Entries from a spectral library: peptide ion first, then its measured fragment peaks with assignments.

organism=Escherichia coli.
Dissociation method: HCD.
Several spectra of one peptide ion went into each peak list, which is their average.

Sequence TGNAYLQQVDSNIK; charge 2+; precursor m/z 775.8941
110.07[8%], 120.08[100%], 124.42[9%], 124.43[9%], 124.45[20%], 124.46[16%], 124.46[62%], 124.47[67%],
124.48[27%], 124.48[47%], 124.49[34%], 124.49[84%], 124.50[28%], 124.50[58%], 124.51[26%], 124.51[94%],
124.52[44%], 124.53[12%], 124.53[19%], 124.54[19%], 129.10[15%] (y1-H2O), 130.09[13%] (y1-NH3), 136.08[32%] (Y immonium), 147.11[16%] (y1),
158.09[16%], 159.08[25%] (b2), 175.12[20%], 213.83[56%], 213.84[11%], 213.85[9%], 233.16[94%], 243.11[17%] (internal GNA),
261.16[25%], 273.12[73%] (b3), 278.11[22%], 288.20[16%], 301.77[20%], 301.79[26%], 316.16[9%] (a4), 344.16[51%] (b4),
361.15[16%], 376.19[10%], 461.27[35%] (y4), 462.20[41%], 490.19[8%] (b5-NH3), 497.96[25%], 554.30[9%], 575.28[9%],
576.30[29%] (y5), 625.34[29%], 675.37[32%] (y6), 740.37[10%], 786.40[18%] (y7-NH3), 803.42[26%] (y7), 887.44[20%], 914.46[27%] (y8-NH3),
931.48[48%] (y8), 1002.46[16%], 1044.57[69%] (y9), 1089.50[18%], 1176.52[16%], 1207.63[36%] (y10), 1278.67[16%] (y11), 1291.55[68%]
Posterior probability: 99%

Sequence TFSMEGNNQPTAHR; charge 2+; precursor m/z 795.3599
120.08[8%] (F immonium), 124.41[6%], 124.43[9%], 124.43[8%], 124.44[9%], 124.44[17%], 124.45[13%], 124.45[17%],
124.46[61%], 124.46[32%], 124.47[36%], 124.47[82%], 124.48[100%], 124.49[69%], 124.50[38%], 124.51[54%],
124.51[14%], 124.51[37%], 124.52[26%], 124.53[8%], 124.56[15%], 124.57[5%], 124.58[5%], 143.08[8%],
175.12[45%] (y1), 191.08[5%], 213.09[6%], 213.91[24%], 213.93[36%], 213.94[14%], 213.95[13%], 221.13[75%] (a2),
226.12[6%], 249.12[36%] (b2), 301.77[20%], 301.79[28%], 306.16[15%], 308.16[5%] (a3), 312.18[24%] (y2), 318.14[20%] (b3-H2O),
326.17[8%], 336.15[31%] (b3), 383.21[17%] (y3), 453.24[5%], 454.23[32%], 497.87[6%], 497.92[9%], 497.96[10%],
498.09[7%], 516.23[14%], 525.30[5%], 553.29[24%], 581.31[80%] (y5), 681.39[5%], 709.37[21%] (y6), 778.40[8%],
823.41[14%] (y7), 886.39[6%], 994.48[47%] (y9), 1094.35[5%], 1123.52[28%] (y10), 1254.55[7%] (y11), 1341.58[22%] (y12), 1384.92[7%]
Posterior probability: 99%

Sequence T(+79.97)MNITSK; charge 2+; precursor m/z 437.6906
172.04[2%], 175.12[6%], 187.09[18%], 189.07[3%], 199.11[1%], 200.14[3%] (internal NI-CO), 215.09[9%] (b2-H3PO4), 215.14[1%] (internal IT),
216.13[3%] (y2-H2O), 225.12[1%], 228.13[4%] (internal NI), 232.11[6%], 234.14[14%] (y2), 237.06[2%], 242.15[2%], 246.09[5%] (internal MN),
264.64[1%], 285.10[3%], 286.08[3%], 312.05[4%], 312.10[2%], 323.18[9%], 329.13[14%] (b3-H3PO4), 329.18[1%] (internal NIT),
330.06[3%], 335.19[25%] (y3), 347.18[3%] (y6++), 358.18[4%], 358.67[4%], 367.18[100%], 372.19[3%], 379.70[1%],
380.19[5%], 388.70[20%] (precursor-H3PO4++), 398.20[1%], 399.17[2%], 405.21[2%], 430.26[1%] (y4-H2O), 448.28[15%] (y4), 460.22[2%] (internal MNIT),
500.22[4%], 518.30[5%], 543.26[1%] (b5-H3PO4), 545.29[8%] (y5-NH3), 562.32[34%] (y5), 587.25[6%], 630.29[2%] (b6-H3PO4), 633.32[16%],
693.36[32%] (y6), 719.33[2%], 744.35[5%], 761.37[8%]
Posterior probability: 99%